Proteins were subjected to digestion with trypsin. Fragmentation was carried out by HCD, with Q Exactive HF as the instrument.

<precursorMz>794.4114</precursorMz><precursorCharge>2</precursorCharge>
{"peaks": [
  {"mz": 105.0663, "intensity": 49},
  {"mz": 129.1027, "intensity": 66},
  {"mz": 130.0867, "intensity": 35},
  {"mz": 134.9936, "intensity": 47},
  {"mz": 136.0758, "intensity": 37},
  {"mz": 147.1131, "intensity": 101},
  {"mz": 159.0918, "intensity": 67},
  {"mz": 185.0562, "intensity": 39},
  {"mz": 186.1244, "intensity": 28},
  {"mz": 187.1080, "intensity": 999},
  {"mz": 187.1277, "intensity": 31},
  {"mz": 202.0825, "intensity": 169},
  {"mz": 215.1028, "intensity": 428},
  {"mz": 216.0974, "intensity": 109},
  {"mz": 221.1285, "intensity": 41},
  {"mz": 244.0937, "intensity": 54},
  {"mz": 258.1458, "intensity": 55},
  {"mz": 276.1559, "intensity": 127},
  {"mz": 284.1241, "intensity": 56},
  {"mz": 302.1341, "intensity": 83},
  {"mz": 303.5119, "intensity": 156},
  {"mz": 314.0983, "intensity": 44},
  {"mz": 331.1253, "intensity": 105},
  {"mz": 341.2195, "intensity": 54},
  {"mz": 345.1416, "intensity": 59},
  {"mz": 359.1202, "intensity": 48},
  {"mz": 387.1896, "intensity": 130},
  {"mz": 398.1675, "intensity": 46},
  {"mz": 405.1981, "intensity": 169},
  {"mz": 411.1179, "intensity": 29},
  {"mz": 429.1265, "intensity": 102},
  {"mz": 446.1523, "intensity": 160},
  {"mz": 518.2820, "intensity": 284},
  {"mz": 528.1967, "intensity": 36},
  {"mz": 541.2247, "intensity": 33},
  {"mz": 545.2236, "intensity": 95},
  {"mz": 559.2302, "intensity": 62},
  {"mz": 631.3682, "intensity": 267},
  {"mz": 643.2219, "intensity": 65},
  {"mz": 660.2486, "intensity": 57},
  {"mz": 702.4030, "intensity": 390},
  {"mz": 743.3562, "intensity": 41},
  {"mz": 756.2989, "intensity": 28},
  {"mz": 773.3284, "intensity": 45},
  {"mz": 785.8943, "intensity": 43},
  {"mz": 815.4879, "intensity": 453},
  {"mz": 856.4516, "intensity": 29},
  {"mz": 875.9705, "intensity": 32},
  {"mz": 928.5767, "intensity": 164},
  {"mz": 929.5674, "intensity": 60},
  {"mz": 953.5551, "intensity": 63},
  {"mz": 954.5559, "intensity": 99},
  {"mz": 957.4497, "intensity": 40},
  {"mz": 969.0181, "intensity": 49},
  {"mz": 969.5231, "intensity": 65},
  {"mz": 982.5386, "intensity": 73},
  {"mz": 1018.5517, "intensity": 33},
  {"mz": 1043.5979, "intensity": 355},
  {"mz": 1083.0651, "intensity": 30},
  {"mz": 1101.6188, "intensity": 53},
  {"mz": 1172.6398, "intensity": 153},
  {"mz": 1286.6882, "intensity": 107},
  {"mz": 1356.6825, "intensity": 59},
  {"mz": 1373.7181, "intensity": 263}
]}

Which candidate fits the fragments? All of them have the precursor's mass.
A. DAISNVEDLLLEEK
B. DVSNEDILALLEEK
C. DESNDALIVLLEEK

The answer is DVSNEDILALLEEK, option B.

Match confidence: near certain
Labelled peaks:
- y1-H2O+, 129.1027
- y1-NH3+, 130.0867
- y1+, 147.1131
- a2+, 187.1080
- internal SN, 202.0825
- b2+, 215.1028
- internal NE-CO, 216.0974
- internal NE, 244.0937
- y2-H2O+, 258.1458
- y2+, 276.1559
- b3-H2O+, 284.1241
- b3+, 302.1341
- internal SNE, 331.1253
- internal NED, 359.1202
- y3-H2O+, 387.1896
- b4-H2O+, 398.1675
- y3+, 405.1981
- internal SNED, 446.1523
- y4+, 518.2820
- b5-NH3+, 528.1967
- b5+, 545.2236
- y5+, 631.3682
- b6-NH3+, 643.2219
- b6+, 660.2486
- y6+, 702.4030
- b7-NH3+, 756.2989
- b7+, 773.3284
- parent-NH3++, 785.8943
- y7+, 815.4879
- y8+, 928.5767
- b9+, 957.4497
- y9+, 1043.5979
- y10+, 1172.6398
- y11+, 1286.6882
- y12-NH3+, 1356.6825
- y12+, 1373.7181